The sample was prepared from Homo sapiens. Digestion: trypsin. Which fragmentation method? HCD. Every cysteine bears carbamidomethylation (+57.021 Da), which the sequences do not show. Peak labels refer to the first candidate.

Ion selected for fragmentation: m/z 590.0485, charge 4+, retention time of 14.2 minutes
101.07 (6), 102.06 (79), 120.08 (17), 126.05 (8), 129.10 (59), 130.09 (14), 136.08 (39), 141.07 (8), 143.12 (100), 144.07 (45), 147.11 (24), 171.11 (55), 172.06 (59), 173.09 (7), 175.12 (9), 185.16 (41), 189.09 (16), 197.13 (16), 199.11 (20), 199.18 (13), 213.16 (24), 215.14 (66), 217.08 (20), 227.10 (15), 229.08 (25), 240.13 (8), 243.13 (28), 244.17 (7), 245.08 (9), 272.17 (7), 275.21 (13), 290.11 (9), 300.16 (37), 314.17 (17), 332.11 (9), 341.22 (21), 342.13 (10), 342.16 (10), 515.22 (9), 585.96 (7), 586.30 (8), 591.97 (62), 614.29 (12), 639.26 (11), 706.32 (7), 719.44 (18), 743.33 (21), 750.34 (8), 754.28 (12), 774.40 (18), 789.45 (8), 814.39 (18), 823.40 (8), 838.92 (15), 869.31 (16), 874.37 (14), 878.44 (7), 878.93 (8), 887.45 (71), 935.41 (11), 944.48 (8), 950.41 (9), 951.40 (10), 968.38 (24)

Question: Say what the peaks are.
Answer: y1 +K = 147.11, y2 +K = 275.21, y6 = 789.45, y12++ = 774.40, y13++ +E = 838.92, y14++ +P = 887.45, y14+++ = 591.97, b1 +(+42.01)-E = 172.06, b2 +G = 229.08, b3 +L = 342.16, y1-H2O = 129.10, y1-NH3 = 130.09, y14-H2O++ = 878.44, y14-NH3++ = 878.93, a1 = 144.07, a3 = 314.17, internal GLE = 300.16, immonium Q = 101.07, immonium E = 102.06

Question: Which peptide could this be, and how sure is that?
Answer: (+42.01)-EGLELPEDEEEKKKQEEKK
Estimated confidence: near certain
Other contenders: none in contention